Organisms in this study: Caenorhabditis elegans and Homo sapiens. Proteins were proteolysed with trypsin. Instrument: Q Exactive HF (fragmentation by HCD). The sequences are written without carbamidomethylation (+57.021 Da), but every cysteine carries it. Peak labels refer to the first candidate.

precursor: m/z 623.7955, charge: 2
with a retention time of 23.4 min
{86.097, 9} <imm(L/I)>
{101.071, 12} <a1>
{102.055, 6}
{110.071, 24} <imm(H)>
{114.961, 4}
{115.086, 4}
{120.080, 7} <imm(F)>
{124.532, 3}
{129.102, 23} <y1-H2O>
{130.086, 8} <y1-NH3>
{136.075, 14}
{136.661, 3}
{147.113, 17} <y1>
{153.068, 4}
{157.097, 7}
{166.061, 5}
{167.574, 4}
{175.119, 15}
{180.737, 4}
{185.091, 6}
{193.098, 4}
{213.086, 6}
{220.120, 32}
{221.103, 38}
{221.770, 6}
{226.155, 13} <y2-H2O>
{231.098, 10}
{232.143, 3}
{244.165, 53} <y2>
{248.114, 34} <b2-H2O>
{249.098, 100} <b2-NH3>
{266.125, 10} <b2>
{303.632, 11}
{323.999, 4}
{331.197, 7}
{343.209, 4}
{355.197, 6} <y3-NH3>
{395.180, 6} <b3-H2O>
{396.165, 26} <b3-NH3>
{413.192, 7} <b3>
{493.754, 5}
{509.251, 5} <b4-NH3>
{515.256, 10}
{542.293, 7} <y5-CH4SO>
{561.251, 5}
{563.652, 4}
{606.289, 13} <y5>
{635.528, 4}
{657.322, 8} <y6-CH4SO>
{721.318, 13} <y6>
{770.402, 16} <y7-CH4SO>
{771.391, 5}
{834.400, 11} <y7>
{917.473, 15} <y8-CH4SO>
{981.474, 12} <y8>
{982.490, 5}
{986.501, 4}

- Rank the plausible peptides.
  QHFLDSM(+15.99)QPK
Probability: 99%

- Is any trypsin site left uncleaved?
  Missed sites: 0.

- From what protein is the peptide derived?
  Exonuclease 3'-5' domain-containing protein 2 (EXD2, Q9NVH0, Homo sapiens), residues 584 to 593.

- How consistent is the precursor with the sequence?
  Calculated m/z 623.7979 implies an error of -3.8 ppm.